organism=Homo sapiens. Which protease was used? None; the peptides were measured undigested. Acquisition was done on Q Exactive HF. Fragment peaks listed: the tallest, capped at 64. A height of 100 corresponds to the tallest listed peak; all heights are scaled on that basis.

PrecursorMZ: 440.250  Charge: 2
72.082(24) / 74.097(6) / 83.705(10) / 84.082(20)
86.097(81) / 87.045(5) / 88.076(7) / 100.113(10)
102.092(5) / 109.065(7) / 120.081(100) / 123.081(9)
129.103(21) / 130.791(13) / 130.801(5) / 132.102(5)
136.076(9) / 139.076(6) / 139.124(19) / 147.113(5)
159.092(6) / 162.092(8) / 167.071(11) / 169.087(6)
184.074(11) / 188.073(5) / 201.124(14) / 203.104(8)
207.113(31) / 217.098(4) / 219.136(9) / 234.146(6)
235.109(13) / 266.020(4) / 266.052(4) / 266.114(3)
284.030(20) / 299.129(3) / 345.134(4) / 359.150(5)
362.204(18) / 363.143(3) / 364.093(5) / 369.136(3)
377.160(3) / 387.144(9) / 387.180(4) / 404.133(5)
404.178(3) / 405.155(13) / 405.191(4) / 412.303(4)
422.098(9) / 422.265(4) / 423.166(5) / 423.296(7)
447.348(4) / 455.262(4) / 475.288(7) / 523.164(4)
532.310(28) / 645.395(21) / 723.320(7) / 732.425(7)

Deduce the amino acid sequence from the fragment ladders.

Charge 2+ and m/z 440.250 put the neutral mass of the precursor at 878.485 Da.

y ladder as read from the C-terminus, with water plus a proton (19.018) as the base:
y1 147.113: +128.095 = K
y2 234.146: +87.033 = S
y 362.204: +128.058 = perhaps Q, or A + G (order unknown)
y 475.288: +113.084 = L/I
y 532.310: +57.022 = G
y 645.395: +113.085 = L/I
y 732.425: +87.030 = S
Delta (MH+ - last y): 147.07 = F

So far the sequence reads FSLGL[128.058]SK, with masses in place of the unread parts. Leu and Ile weigh the same, so both are written L.

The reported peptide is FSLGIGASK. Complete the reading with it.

128.058 = GA (calculated 128.059)
Its calculated mass is 878.486 Da, and the precursor gives 878.485.

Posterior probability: 0.99
Identified fragments: 147.113: y1+, 234.146: y2+, 362.204: y4+, 475.288: y5+, 532.310: y6+, 645.395: y7+, 732.425: y8+, 235.109: b2+, 129.103: y1-H2O+, 217.098: b2-H2O+, 207.113: a2+, 201.124: internal SL, 84.082: imm K-NH3, 86.097: imm L/I, 120.081: imm F